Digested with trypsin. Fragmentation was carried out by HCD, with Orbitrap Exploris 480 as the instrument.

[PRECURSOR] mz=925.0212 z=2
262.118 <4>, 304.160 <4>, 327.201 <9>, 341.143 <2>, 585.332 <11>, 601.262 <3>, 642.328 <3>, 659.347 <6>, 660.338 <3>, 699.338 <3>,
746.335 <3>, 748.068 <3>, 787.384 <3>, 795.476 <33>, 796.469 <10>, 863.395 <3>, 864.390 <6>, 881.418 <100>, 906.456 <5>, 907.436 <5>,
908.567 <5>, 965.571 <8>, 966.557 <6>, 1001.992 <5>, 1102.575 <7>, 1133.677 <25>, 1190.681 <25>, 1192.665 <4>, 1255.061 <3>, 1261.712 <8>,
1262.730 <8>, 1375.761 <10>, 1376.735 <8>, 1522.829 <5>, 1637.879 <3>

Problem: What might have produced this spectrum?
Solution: VINFNAGPAGLPLPALER
ID confidence: very strong, 99%

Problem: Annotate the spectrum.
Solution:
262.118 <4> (int NF), 304.160 <4> (y2), 327.201 <9> (b3), 341.143 <2> (?), 585.332 <11> (y5), 601.262 <3> (?), 642.328 <3> (?), 659.347 <6> (b6), 660.338 <3> (?), 699.338 <3> (b7-NH3),
746.335 <3> (?), 748.068 <3> (?), 787.384 <3> (?), 795.476 <33> (?), 796.469 <10> (?), 863.395 <3> (?), 864.390 <6> (?), 881.418 <100> (?), 906.456 <5> (?), 907.436 <5> (?),
908.567 <5> (?), 965.571 <8> (y9), 966.557 <6> (?), 1001.992 <5> (?), 1102.575 <7> (?), 1133.677 <25> (?), 1190.681 <25> (y12), 1192.665 <4> (?), 1255.061 <3> (?), 1261.712 <8> (y13),
1262.730 <8> (?), 1375.761 <10> (y14), 1376.735 <8> (?), 1522.829 <5> (y15), 1637.879 <3> (?)

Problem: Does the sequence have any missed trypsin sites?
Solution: Zero missed sites.

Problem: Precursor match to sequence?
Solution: The mass error is +1.1 ppm, as the calculated m/z is 925.0202.